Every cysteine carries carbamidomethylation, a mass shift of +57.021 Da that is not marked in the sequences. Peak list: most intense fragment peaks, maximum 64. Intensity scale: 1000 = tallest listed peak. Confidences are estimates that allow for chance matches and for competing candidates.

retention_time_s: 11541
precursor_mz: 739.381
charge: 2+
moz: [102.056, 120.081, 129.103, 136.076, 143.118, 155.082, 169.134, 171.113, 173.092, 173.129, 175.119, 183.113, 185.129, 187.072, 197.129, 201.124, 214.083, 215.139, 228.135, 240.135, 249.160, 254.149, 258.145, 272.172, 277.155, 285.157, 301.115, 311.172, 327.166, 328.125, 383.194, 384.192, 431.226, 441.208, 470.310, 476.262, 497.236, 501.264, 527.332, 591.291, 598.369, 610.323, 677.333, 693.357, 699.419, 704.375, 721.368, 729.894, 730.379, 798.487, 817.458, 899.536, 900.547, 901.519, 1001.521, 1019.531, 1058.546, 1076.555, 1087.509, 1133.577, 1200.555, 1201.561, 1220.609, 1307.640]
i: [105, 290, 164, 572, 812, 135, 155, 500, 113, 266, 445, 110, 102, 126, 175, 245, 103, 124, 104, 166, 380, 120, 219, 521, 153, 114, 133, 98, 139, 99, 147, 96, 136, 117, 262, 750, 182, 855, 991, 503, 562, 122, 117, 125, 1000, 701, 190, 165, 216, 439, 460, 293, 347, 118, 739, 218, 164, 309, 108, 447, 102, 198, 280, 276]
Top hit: GLSSGGW[Oxidation]LLDGFPR, probable
Modifications: oxidation on W7; Elemental formula: C67H100N18O20; Calculated monoisotopic mass: 1476.7361 Da; Share of listed intensity explained: 53%; Bond coverage: 11 of 13; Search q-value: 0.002; Observed mass: 1476.747 Da; Order not shown by the fragments: G1-L2, G11-F12
Fragment matches: y1 = 175.119, y2 = 272.172, y4 = 476.262, y5 = 591.291, y6 = 704.375, y7 = 817.458, y8 = 1019.531, y9 = 1076.555, y10 = 1133.577, y11 = 1220.609, y12 = 1307.640, b2 = 171.113, b3 = 258.145, y8-18 = 1001.521, y8-18^2 = 501.264, y9-18 = 1058.546, b3-18 = 240.135, b4-18 = 327.166, b5-18 = 384.192, b6-18 = 441.208, a2 = 143.118, prec-18^2 = 730.379, int(LS-28) = 173.129, int(LS-18) = 183.113, int(LS) = 201.124, F immonium = 120.081

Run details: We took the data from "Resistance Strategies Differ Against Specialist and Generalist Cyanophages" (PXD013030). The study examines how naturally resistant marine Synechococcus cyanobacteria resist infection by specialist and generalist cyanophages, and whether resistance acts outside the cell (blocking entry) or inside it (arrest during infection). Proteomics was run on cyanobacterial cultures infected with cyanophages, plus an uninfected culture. Experimental condition: organism: Synechococcus; treatment: cyanophage infection. Protease: trypsin. The mass spectrometer used was Q Exactive, with HCD as the fragmentation method.